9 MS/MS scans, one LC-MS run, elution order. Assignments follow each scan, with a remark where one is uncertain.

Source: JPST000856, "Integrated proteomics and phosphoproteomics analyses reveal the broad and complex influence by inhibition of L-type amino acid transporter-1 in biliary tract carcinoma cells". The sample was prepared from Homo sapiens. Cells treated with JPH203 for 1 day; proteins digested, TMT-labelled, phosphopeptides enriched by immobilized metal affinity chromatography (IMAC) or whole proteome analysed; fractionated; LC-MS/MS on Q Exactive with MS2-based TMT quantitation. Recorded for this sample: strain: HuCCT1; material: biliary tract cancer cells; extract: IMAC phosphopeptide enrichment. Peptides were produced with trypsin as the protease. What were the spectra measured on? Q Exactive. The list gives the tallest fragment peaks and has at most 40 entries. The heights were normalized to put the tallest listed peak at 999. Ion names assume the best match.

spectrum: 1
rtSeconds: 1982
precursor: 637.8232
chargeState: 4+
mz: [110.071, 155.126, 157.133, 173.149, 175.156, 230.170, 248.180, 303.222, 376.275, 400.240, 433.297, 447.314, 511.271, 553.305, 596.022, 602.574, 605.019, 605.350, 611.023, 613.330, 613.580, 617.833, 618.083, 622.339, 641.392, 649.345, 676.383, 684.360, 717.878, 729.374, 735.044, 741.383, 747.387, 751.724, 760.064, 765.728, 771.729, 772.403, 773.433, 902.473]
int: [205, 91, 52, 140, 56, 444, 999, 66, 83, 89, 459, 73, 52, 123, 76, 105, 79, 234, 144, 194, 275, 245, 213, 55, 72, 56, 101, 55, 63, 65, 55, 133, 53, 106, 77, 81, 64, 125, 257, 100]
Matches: unassigned

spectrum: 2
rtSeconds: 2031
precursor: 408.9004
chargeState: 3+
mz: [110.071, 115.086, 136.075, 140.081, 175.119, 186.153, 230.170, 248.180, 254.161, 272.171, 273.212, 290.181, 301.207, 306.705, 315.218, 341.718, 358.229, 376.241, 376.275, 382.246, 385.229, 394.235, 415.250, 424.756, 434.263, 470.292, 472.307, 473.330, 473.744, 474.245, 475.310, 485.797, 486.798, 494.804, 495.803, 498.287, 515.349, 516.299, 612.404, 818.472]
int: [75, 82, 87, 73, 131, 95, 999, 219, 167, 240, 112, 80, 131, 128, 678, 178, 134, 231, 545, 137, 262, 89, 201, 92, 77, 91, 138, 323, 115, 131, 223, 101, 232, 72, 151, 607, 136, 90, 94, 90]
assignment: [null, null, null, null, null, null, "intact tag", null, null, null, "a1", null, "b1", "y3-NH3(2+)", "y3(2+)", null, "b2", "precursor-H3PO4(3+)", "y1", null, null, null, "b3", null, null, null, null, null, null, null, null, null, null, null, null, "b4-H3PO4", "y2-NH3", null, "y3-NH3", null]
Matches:
1) (tmt)-AGGT(ph)PRK(tmt)	likely, 70%
2) something unlisted	long shot, 30%

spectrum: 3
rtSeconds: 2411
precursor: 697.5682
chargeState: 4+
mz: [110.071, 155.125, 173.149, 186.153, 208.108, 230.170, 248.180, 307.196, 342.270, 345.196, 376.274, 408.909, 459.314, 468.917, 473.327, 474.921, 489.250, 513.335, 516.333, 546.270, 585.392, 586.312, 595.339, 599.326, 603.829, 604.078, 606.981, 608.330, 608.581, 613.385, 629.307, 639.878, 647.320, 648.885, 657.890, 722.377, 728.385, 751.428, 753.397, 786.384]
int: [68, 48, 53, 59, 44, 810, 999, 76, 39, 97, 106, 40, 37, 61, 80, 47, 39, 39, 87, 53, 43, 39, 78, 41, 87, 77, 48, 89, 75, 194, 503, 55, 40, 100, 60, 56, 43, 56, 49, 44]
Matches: not identified

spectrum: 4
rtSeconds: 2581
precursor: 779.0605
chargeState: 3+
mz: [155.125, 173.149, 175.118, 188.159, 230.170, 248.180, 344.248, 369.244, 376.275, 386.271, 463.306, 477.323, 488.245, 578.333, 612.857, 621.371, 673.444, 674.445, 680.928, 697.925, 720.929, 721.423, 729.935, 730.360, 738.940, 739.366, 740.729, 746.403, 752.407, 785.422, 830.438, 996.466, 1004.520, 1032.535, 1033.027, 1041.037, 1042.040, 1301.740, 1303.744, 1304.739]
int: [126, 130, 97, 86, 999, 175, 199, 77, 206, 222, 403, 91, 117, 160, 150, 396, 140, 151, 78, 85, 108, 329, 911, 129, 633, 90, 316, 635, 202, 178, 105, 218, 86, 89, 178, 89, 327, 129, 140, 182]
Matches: unknown

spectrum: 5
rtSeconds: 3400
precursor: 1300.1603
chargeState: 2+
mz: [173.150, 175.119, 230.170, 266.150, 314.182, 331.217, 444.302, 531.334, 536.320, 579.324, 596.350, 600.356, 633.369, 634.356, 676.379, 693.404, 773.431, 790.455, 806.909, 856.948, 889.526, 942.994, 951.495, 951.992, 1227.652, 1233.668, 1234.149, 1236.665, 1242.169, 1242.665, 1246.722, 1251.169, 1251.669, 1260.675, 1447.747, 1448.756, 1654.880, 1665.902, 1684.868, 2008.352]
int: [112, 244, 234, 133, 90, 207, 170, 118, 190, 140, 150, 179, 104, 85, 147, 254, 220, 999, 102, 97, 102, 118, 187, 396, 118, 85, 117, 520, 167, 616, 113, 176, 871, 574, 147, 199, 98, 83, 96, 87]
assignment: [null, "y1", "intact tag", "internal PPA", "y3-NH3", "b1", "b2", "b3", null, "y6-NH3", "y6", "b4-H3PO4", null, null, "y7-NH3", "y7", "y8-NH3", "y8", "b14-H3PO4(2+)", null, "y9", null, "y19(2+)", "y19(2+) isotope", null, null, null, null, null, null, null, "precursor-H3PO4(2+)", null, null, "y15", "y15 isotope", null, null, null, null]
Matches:
1) (tmt)-TLSS(ph)PSNRPSGETSVPPPPAVGR	very likely, 85%
2) something unlisted	long shot, 15%

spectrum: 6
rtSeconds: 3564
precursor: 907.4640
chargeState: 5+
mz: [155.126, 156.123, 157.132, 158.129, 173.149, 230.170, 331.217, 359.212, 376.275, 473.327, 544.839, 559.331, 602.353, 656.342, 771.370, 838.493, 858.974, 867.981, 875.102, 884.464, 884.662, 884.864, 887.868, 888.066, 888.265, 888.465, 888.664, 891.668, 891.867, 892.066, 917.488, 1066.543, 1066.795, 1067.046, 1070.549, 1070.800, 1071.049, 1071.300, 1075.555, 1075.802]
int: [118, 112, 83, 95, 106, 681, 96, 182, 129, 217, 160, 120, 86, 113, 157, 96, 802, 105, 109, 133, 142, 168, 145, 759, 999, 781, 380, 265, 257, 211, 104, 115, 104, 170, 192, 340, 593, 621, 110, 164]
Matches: unknown

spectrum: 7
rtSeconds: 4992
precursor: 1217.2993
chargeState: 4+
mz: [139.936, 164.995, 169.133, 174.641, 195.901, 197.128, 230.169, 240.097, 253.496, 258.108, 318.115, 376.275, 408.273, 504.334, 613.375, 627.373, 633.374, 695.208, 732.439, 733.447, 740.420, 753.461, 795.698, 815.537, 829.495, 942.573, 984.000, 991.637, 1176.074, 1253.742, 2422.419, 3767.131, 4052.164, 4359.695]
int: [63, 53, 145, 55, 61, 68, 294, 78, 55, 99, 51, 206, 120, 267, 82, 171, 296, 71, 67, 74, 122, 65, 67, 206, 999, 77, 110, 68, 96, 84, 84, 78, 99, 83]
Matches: unknown

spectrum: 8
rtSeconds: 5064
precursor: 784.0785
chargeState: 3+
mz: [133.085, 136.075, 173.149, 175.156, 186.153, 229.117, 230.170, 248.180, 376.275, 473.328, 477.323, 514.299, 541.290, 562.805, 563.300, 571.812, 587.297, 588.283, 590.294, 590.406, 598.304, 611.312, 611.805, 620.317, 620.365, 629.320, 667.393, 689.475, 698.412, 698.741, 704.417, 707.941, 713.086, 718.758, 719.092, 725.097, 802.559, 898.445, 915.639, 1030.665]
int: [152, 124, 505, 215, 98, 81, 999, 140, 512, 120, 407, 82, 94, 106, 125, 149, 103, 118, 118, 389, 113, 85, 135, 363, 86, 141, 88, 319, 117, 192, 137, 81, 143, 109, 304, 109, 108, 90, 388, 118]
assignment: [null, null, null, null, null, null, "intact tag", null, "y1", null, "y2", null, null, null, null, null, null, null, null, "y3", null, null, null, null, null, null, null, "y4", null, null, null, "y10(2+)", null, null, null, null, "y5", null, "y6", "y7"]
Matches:
1) (tmt)-S(ph)TS(ph)RDRLDDIIVLTK(tmt)	toss-up, 40%
2) (tmt)-S(ph)T(ph)SRDRLDDIIVLTK(tmt)	long shot, 35%
3) (tmt)-ST(ph)S(ph)RDRLDDIIVLTK(tmt)	long shot, 25%
Positional isomers that this scan does not fully resolve.

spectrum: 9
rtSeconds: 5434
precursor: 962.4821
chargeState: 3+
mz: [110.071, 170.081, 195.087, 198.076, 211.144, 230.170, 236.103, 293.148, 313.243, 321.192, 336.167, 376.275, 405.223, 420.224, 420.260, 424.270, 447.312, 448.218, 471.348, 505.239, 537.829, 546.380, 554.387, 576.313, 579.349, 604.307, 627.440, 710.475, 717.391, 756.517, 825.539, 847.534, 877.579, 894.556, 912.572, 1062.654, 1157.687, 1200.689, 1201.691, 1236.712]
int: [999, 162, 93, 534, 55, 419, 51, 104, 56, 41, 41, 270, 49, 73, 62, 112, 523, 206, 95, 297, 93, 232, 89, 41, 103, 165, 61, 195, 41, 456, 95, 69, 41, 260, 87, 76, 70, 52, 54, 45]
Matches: no confident match